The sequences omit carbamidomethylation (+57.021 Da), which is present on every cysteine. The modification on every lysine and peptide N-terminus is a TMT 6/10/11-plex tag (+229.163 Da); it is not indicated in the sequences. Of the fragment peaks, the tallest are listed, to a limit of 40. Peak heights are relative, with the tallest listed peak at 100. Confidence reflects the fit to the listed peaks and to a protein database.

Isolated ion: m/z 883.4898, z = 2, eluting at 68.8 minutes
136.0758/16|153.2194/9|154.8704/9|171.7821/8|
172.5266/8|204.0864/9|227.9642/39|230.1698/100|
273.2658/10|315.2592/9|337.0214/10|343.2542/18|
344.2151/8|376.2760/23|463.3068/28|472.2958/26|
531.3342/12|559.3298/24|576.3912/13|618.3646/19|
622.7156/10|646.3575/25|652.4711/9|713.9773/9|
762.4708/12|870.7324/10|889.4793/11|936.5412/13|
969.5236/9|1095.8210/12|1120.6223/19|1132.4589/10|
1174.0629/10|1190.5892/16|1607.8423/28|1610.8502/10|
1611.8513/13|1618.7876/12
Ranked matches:
1. LESSPSSSWLSK - confident, 99%
Modified residues: only the fixed ones
Chemical formula: C73[13C]8H130N16[15N]2O25
Monoisotopic mass: 1764.9664 Da
Precursor mass error: -0.7 ppm
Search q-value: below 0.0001
Protein match: Large ribosomal subunit protein bL28m (mRpL28, Q9VMX0)
Protein positions: 282-293
Observed mass: 1764.965 Da
Order taken from the database: P5-S6
Interpreted peaks:
ion	m/z
whole tag	230.1698
y2	463.3068
b2	472.2958
b4	646.3575
b3	559.3298
y1	376.2760
y8	1120.6223
a4	618.3646
b1	343.2542
b9	1190.5892
y6	936.5412
y3	576.3912
y4	762.4708
a3	531.3342
a1	315.2592

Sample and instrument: Species sampled: Drosophila melanogaster. Sample details: material: embryos; time: 18-24 h after egg laying; extract: anti-HA immunoprecipitation; mixed conditions: BRWD3-HA IP and Oregon-R control IP, 3 replicates each. The protein sample was treated with trypsin for digestion. Instrument and fragmentation method: Orbitrap Fusion, HCD.